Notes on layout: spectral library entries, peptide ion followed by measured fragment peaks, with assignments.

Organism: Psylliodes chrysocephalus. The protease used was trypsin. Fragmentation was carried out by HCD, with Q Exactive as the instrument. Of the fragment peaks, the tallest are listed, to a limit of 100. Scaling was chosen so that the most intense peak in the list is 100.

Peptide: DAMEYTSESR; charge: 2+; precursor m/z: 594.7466
(84.081, 39.0)
(86.097, 15.7)
(101.107, 3.6)
(102.056, 4.1) = immonium E
(104.053, 76.3) = immonium M
(105.066, 3.3)
(110.071, 15.0)
(117.102, 3.4)
(129.102, 56.8)
(136.076, 23.5) = immonium Y
(145.097, 3.9)
(147.113, 12.8)
(159.076, 35.1) = a2
(173.129, 3.5)
(175.119, 15.9) = y1
(187.071, 44.5) = b2
(199.071, 3.4)
(215.139, 3.9)
(216.097, 18.3)
(226.154, 10.4)
(228.133, 12.8)
(233.094, 16.2) = ME-28 internal
(237.123, 5.6)
(243.135, 5.9)
(244.164, 4.7)
(245.076, 4.5)
(246.158, 3.2)
(247.110, 4.2)
(261.091, 37.8) = ME internal
(262.151, 18.7) = y2
(272.167, 2.8)
(273.090, 18.6)
(290.663, 4.4)
(303.175, 2.6)
(305.105, 9.0)
(318.112, 20.3) = b3
(320.171, 3.4)
(329.124, 2.7)
(348.167, 20.4)
(349.817, 2.6)
(369.225, 9.0)
(391.195, 2.9) = y3
(447.152, 11.6) = b4
(456.261, 2.8)
(478.148, 3.1)
(478.222, 22.4) = y4
(501.714, 3.4) = y8^2+
(508.216, 3.8)
(509.199, 4.0)
(522.211, 3.3)
(531.214, 32.8)
(537.246, 3.6)
(555.230, 10.1)
(560.246, 9.2)
(564.244, 24.2)
(573.246, 25.1)
(577.251, 4.3)
(579.273, 50.1) = y5
(580.312, 22.5)
(586.256, 56.3)
(588.630, 4.7)
(591.787, 3.2)
(648.326, 5.7)
(720.310, 4.4)
(742.337, 100.0) = y6
(826.904, 3.0)
(849.357, 4.7)
(853.368, 10.5) = y7-18
(854.353, 2.9) = y7-17
(871.379, 63.4) = y7
(962.432, 12.5)
(972.571, 3.0)
(1002.412, 15.1) = y8
Match confidence: very high, 99%

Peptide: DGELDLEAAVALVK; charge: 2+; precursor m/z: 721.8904
(101.071, 2.6)
(102.055, 18.5) = immonium E
(120.081, 10.3)
(127.050, 2.1)
(129.102, 7.5) = y1-18
(130.050, 5.7)
(130.087, 5.0) = y1-17
(136.076, 6.1)
(145.061, 6.8) = a2
(147.113, 12.9) = y1
(169.133, 4.7)
(173.056, 31.1) = b2
(175.119, 2.5)
(183.149, 2.6)
(185.056, 2.0)
(185.129, 1.9) = AL internal
(185.165, 16.7) = LV-28 internal
(187.071, 9.6) = GE internal
(197.128, 5.2)
(201.123, 6.8) = LD-28 internal
(211.144, 2.2)
(213.160, 5.3) = LV internal
(215.139, 5.0) = EL-28 internal
(217.136, 7.7)
(225.124, 2.7) = EL-18 internal
(229.118, 7.6) = LD internal
(234.145, 3.5)
(235.145, 2.9)
(242.150, 3.6) = AAV internal
(243.134, 8.7) = EL internal
(245.077, 2.1)
(245.131, 5.0)
(246.155, 3.6)
(246.181, 9.5) = y2
(256.092, 2.2)
(267.062, 3.2)
(274.103, 12.4) = a3
(276.135, 2.0)
(284.087, 13.7) = b3-18
(284.197, 2.8) = VAL internal
(300.155, 4.6) = GEL internal
(302.098, 100.0) = b3
(313.187, 4.0) = AAVA internal
(334.140, 2.8)
(340.150, 3.9) = ELD-18 internal
(342.203, 2.7) = LDL internal
(344.146, 2.9)
(351.166, 3.2)
(355.234, 2.4) = AVAL internal
(358.161, 5.6) = ELD internal
(359.265, 9.9) = y3
(369.178, 5.3)
(370.160, 3.9)
(371.192, 1.9) = EAAV internal
(374.212, 3.6)
(387.190, 2.4) = a4
(397.168, 4.0) = b4-18
(399.113, 1.9)
(415.181, 12.9) = b4
(417.126, 3.6)
(426.271, 6.5)
(429.198, 2.3) = DLEA internal
(430.302, 19.0) = y4
(442.229, 3.8)
(456.251, 2.1)
(466.193, 2.1)
(484.202, 3.2)
(484.275, 2.5)
(494.190, 2.6)
(500.237, 5.0)
(512.198, 8.9) = b5-18
(525.342, 2.4)
(529.369, 9.0) = y5
(530.209, 14.5) = b5
(555.314, 8.8)
(571.278, 2.1)
(586.293, 10.6)
(598.276, 1.9)
(599.301, 5.6)
(600.408, 14.2) = y6
(625.287, 2.1) = b6-18
(643.294, 3.4) = b6
(654.385, 2.5)
(668.399, 2.7)
(670.340, 9.0)
(671.447, 30.1) = y7
(712.387, 2.2)
(714.346, 3.3)
(782.479, 2.7) = y8-18
(783.426, 6.5)
(785.391, 5.6)
(800.488, 36.3) = y8
(821.381, 4.3)
(882.503, 2.2)
(896.522, 2.6)
(913.572, 25.4) = y9
(975.485, 4.0)
(1010.582, 1.9) = y10-18
(1028.599, 42.3) = y10
(1141.685, 14.8) = y11
Match confidence: very high, 99%

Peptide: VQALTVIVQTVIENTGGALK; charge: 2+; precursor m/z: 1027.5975
(147.113, 11.0) = y1
(147.743, 3.5)
(157.134, 3.1) = AL-28 internal
(168.066, 3.4)
(169.097, 3.4)
(169.133, 3.7)
(173.128, 4.5) = TV-28 internal
(175.119, 8.1)
(183.149, 4.1)
(185.129, 4.4) = AL internal
(197.129, 4.1) = LT-18 internal
(200.103, 8.4) = QA internal
(201.124, 9.9) = TV internal
(204.087, 14.6)
(211.108, 8.0) = b2-17
(215.139, 7.5) = LT internal
(228.134, 61.5) = b2
(230.077, 3.5)
(243.134, 3.6) = IE internal
(244.167, 3.6)
(260.196, 4.5) = y2
(263.089, 4.1)
(268.166, 12.4) = ALT-18 internal
(282.180, 3.8)
(286.176, 13.0) = ALT internal
(296.197, 7.9)
(299.172, 96.1) = b3
(305.115, 10.5)
(311.171, 7.0)
(313.188, 12.4) = QAL internal
(314.207, 8.6) = y3-17
(325.190, 3.0)
(327.203, 8.2)
(341.220, 3.0) = IVQ internal
(353.220, 3.6)
(367.233, 28.9)
(379.197, 8.4)
(382.207, 14.8)
(384.262, 10.4) = a4
(385.242, 16.6) = ALTV internal
(388.255, 3.7) = y4
(394.129, 3.4)
(396.224, 12.0)
(400.223, 3.6)
(410.240, 8.0)
(412.256, 22.2) = b4
(413.272, 3.8)
(414.235, 3.4) = QALT internal
(427.294, 3.7) = LTVI internal
(441.145, 4.6)
(445.276, 15.5) = y5
(466.301, 13.0)
(478.266, 10.6)
(481.276, 32.6)
(484.315, 8.5)
(485.312, 3.4) = a5
(495.292, 33.5) = b5-18
(496.281, 8.1) = b5-17
(498.328, 9.1)
(499.288, 9.0)
(513.303, 22.8) = b5
(523.324, 4.2)
(541.333, 3.6)
(546.324, 13.0) = y6
(579.387, 4.0)
(594.362, 50.3) = b6-18
(597.397, 8.2)
(608.375, 7.5)
(609.365, 3.2)
(612.373, 35.6) = b6
(626.388, 3.6)
(660.366, 28.7) = y7
(678.430, 3.7)
(693.430, 4.4)
(707.446, 21.0) = b7-18
(711.441, 4.2)
(725.458, 17.2) = b7
(771.410, 4.4) = y8-18
(789.412, 38.5) = y8
(806.508, 8.9) = b8-18
(824.521, 10.1) = b8
(885.476, 7.2) = y9-17
(902.497, 51.2) = y9
(1001.565, 27.5) = y10
(1019.038, 3.2)
(1019.508, 3.2)
(1102.613, 55.5) = y11
(1212.647, 8.9) = y12-18
(1213.645, 28.0) = y12-17
(1214.632, 10.6)
(1230.670, 64.6) = y12
(1267.631, 3.3)
(1312.708, 4.5) = y13-17
(1329.737, 100.0) = y13
(1425.786, 8.8) = y14-17
(1442.822, 97.1) = y14
(1541.896, 38.0) = y15
(1642.936, 49.0) = y16
(1756.006, 9.9) = y17
(1827.042, 11.4) = y18
Match confidence: very high, 99%

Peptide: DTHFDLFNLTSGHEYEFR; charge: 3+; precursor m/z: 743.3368
(171.113, 20.4)
(175.119, 20.0) = y1
(183.149, 19.0)
(185.164, 10.9)
(226.155, 20.3)
(235.121, 32.8)
(239.113, 19.0) = TH internal
(244.166, 93.6)
(248.086, 11.0)
(257.138, 10.8) = HF-28 internal
(262.118, 13.5) = FN internal
(285.134, 19.9) = HF internal
(292.102, 16.7)
(307.145, 13.0)
(310.114, 28.6)
(318.119, 17.7)
(322.187, 76.0) = y2
(336.127, 35.6) = b3-18
(354.141, 79.6) = b3
(364.160, 20.8)
(376.185, 19.8) = FDL internal
(410.203, 14.6)
(417.182, 17.7)
(427.228, 17.6)
(440.701, 34.0) = y6^2+
(469.213, 18.8) = y7^2+
(493.186, 13.1)
(498.712, 20.7)
(501.210, 26.0) = b4
(503.731, 11.5)
(512.729, 34.2) = y8^2+
(527.223, 14.4)
(563.249, 27.0) = y9^2+
(614.292, 38.6) = y4
(616.234, 33.1) = b5
(616.778, 12.9)
(619.795, 15.5) = y10^2+
(637.315, 13.6)
(651.247, 10.9)
(665.310, 18.2)
(671.311, 88.4) = y16^3+
(676.814, 23.6) = y11^2+
(677.339, 16.1)
(678.390, 26.2)
(704.997, 20.8) = y17^3+
(713.913, 17.2)
(729.322, 47.0) = b6
(730.309, 12.4)
(731.652, 10.9)
(737.337, 23.1) = precursor-18^3+
(750.349, 24.2) = y12^2+
(764.445, 41.5)
(764.932, 36.6)
(776.301, 13.4)
(806.895, 15.6) = y13^2+
(815.337, 11.6)
(821.473, 13.6)
(833.330, 56.8)
(851.367, 36.0)
(864.408, 38.8) = y14^2+
(869.509, 23.1)
(870.331, 30.2)
(876.388, 41.5) = b7
(880.392, 32.3) = y6
(937.415, 52.9) = y7
(937.944, 55.9) = y15^2+
(938.431, 67.0)
(946.554, 38.7)
(947.509, 11.9)
(952.473, 12.5)
(984.381, 12.1)
(985.362, 42.5)
(986.384, 11.7)
(989.444, 15.0)
(990.430, 57.0) = b8
(996.417, 31.2)
(1002.389, 87.4)
(1004.413, 19.3)
(1006.445, 12.3) = y8-18
(1008.586, 19.4)
(1009.564, 11.8)
(1014.432, 71.7)
(1024.448, 100.0) = y8
(1039.439, 12.3)
(1059.635, 15.9)
(1095.493, 17.3)
(1096.483, 11.7)
(1098.441, 13.3)
(1103.513, 17.3) = b9
(1113.496, 50.2)
(1115.484, 24.5)
(1117.501, 18.2)
(1121.639, 11.7)
(1125.495, 94.1) = y9
(1127.489, 10.7)
(1214.514, 11.6)
(1226.561, 11.3)
(1231.547, 26.1)
(1238.580, 19.5) = y10
(1352.627, 22.6) = y11
Match confidence: very high, 99%

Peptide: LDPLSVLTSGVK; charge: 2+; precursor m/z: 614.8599
(86.097, 46.2) = immonium L/I
(87.055, 2.4)
(87.826, 2.7)
(101.071, 4.1)
(102.055, 4.9)
(110.072, 7.3)
(120.081, 12.4)
(129.103, 12.5) = y1-18
(130.066, 5.1)
(130.086, 4.5) = y1-17
(136.076, 8.9)
(143.118, 1.4)
(147.113, 10.6) = y1
(157.133, 2.9)
(159.092, 8.1)
(169.133, 3.1)
(171.112, 1.4)
(173.129, 1.3)
(175.119, 4.2)
(183.113, 10.8)
(183.130, 1.4)
(183.149, 72.3) = PL-28 internal
(183.168, 1.4)
(185.092, 1.5) = DP-28 internal
(187.107, 1.7) = SV internal
(197.128, 3.4) = LT-18 internal
(199.180, 1.5)
(200.139, 1.7)
(201.123, 21.4) = a2
(202.082, 5.3)
(211.144, 44.6) = PL internal
(213.086, 3.9) = DP internal
(213.123, 1.7)
(215.138, 3.2) = LT internal
(216.098, 1.5)
(218.149, 3.0)
(228.134, 4.9)
(229.118, 21.6) = b2
(241.119, 5.0)
(244.092, 4.6)
(252.170, 4.0)
(280.165, 5.5)
(282.180, 1.5)
(283.143, 1.5)
(291.165, 1.3)
(298.176, 13.1) = a3
(303.201, 3.8) = y3
(305.098, 1.4)
(312.151, 8.7)
(315.165, 1.5)
(326.173, 11.1) = b3
(329.181, 3.4)
(343.160, 1.3)
(369.212, 3.6)
(379.233, 4.2)
(385.208, 1.2)
(390.236, 6.5) = y4
(397.197, 5.4)
(425.263, 1.4)
(444.208, 1.6)
(459.224, 1.5)
(461.235, 6.6)
(491.283, 15.8) = y5
(491.800, 18.0) = y10-18^2+
(494.260, 3.4)
(500.805, 95.3) = y10^2+
(519.275, 1.7)
(526.281, 1.6)
(545.287, 1.6)
(558.319, 1.8) = y11^2+
(574.321, 7.4)
(581.323, 1.5)
(597.320, 1.5)
(604.366, 22.2) = y6
(607.343, 1.3) = b6-18
(609.378, 4.1)
(623.367, 1.5)
(644.355, 1.6)
(680.392, 1.5)
(687.409, 1.3)
(694.413, 1.5)
(703.433, 17.8) = y7
(733.459, 1.3)
(749.367, 4.6)
(751.345, 1.2)
(755.415, 1.4)
(769.421, 7.1)
(772.451, 1.7) = y8-18
(786.361, 1.5)
(790.297, 1.8)
(790.467, 100.0) = y8
(790.607, 1.3)
(812.410, 5.0)
(863.444, 3.3)
(876.928, 3.6)
(903.552, 25.3) = y9
(916.476, 4.1)
(987.514, 1.2)
(1000.605, 28.3) = y10
(1115.625, 3.8) = y11
Match confidence: very high, 99%

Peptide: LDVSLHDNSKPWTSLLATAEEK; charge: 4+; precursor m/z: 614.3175
(173.092, 2.1)
(173.128, 1.2)
(175.120, 6.3)
(183.113, 3.3)
(183.149, 1.2)
(185.129, 2.2)
(187.108, 3.3)
(189.087, 1.1)
(193.097, 30.1)
(201.124, 6.9) = a2
(215.140, 2.4)
(217.082, 1.9)
(221.092, 41.4)
(229.118, 8.3) = b2
(233.129, 5.6)
(235.144, 17.2)
(245.129, 2.3)
(246.156, 3.1)
(256.144, 2.9)
(258.145, 4.9) = y2-18
(260.198, 2.5)
(261.124, 4.2)
(263.088, 2.4)
(263.141, 3.4)
(275.172, 1.8)
(276.155, 4.8) = y2
(284.139, 4.0)
(289.155, 4.9)
(299.138, 1.0)
(302.135, 2.2)
(334.176, 8.5)
(358.213, 3.2)
(385.185, 2.1)
(387.191, 2.4) = y3-18
(390.165, 6.4)
(394.129, 1.1)
(405.199, 1.1) = y3
(440.218, 1.1)
(447.242, 73.1)
(474.267, 1.2)
(476.235, 6.2) = y4
(503.784, 5.5)
(504.320, 29.1)
(577.283, 11.0) = y5
(585.306, 1.1)
(604.820, 2.1)
(605.315, 3.5)
(606.300, 2.0)
(622.318, 1.1)
(632.377, 5.1)
(633.367, 12.1)
(634.287, 3.5)
(634.395, 3.3)
(643.323, 4.0)
(648.321, 17.4) = y6
(664.355, 2.0) = y12-18^2+
(673.356, 2.0) = y12^2+
(674.365, 2.2)
(674.937, 3.5)
(678.855, 3.2)
(709.697, 2.8) = y19^3+
(719.371, 5.2)
(724.373, 2.3)
(737.054, 1.8)
(742.720, 3.9) = y20^3+
(747.369, 8.5) = b13^2+
(760.381, 1.1)
(761.401, 9.3) = y7
(775.059, 2.1)
(776.896, 1.0)
(781.061, 4.3) = y21^3+
(781.396, 7.8) = y21^3+ isotope
(782.379, 3.6) = b14-17^2+
(787.453, 3.7)
(788.397, 5.1)
(788.900, 14.2)
(790.892, 3.1) = b14^2+
(791.932, 2.2)
(796.423, 12.2)
(833.435, 2.9)
(838.431, 4.3) = b15-18^2+
(847.433, 3.3) = b15^2+
(874.484, 2.2) = y8
(875.474, 2.7)
(893.478, 100.0)
(895.946, 1.9)
(944.420, 1.2)
(961.521, 3.9) = y9
(963.973, 2.5) = y17^2+
(981.470, 1.0) = b9
(988.486, 3.4)
(996.464, 1.0)
(1006.563, 2.6)
(1062.561, 3.1) = y10
(1345.696, 2.1) = y12
Match confidence: very high, 99%